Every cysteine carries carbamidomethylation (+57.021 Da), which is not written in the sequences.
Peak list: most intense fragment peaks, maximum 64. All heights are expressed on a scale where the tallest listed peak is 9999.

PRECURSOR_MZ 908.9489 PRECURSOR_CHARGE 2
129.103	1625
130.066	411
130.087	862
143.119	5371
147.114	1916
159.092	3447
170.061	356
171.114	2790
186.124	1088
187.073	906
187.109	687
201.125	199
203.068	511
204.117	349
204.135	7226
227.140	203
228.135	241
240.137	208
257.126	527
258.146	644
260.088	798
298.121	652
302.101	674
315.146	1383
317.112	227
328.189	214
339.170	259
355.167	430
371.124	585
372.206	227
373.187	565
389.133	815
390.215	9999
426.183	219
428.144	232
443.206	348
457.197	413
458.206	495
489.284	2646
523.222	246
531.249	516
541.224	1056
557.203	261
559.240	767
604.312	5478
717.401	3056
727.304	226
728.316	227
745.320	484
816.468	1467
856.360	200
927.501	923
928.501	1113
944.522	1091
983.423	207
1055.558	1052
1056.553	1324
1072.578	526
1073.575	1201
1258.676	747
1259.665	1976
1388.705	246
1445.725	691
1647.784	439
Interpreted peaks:
m/z 147.114: y1 +K
m/z 204.135: y2 +G
m/z 390.215: y3 +W
m/z 489.284: y4 +V
m/z 604.312: y5 +N[Deamidated]
m/z 717.401: y6 +L
m/z 816.468: y7 +V
m/z 944.522: y8 +Q
m/z 1072.578: y9 +Q
m/z 1258.676: y10 +W
m/z 171.114: b2 +GL
m/z 258.146: b3 +S
m/z 559.240: b6 +DGE
m/z 745.320: b7 +W
m/z 129.103: y1-H2O
m/z 130.087: y1-NH3
m/z 186.124: y2-H2O
m/z 187.109: y2-NH3
m/z 372.206: y3-H2O
m/z 373.187: y3-NH3
m/z 927.501: y8-NH3
m/z 1055.558: y9-NH3
m/z 240.137: b3-H2O
m/z 355.167: b4-H2O
m/z 541.224: b6-H2O
m/z 727.304: b7-H2O
m/z 856.360: b8-NH3
m/z 983.423: b9-H2O
m/z 143.119: a2
m/z 187.073: int(GE)
m/z 201.125: int(LS)
m/z 203.068: int(SD)
m/z 228.135: int(QV)
m/z 257.126: int(QQ)
m/z 260.088: int(SDG)
m/z 302.101: int(DGE)
m/z 315.146: int(WQ)
m/z 328.189: int(VLN[Deamidated])
m/z 389.133: int(SDGE)
m/z 443.206: int(WQQ)
m/z 458.206: int(N[Deamidated]VWG)
m/z 159.092: immonium W
m/z 1056.553: y9-NH3+i
Best hit: GLSDGEWQQVLN[Deamidated]VWGK - confident
Molecular formula: C82H121N21O26
Theoretical neutral mass: 1815.8792 Da
Explained intensity: 86%
Bonds covered: 12 of 15
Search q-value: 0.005
Source protein: Myoglobin (MB, P68082)
Location: 2-17
Species: Equus caballus
Order not fixed by the main ion series: G1-L2, D4-E6

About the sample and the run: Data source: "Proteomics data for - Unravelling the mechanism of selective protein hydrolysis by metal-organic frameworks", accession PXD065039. Source species: Bos taurus. Conditions of this sample: material: purified myoglobin; treatment: UiO-66 hydrolysis. Proteins were digested with trypsin. The spectra were recorded on Q Exactive HF.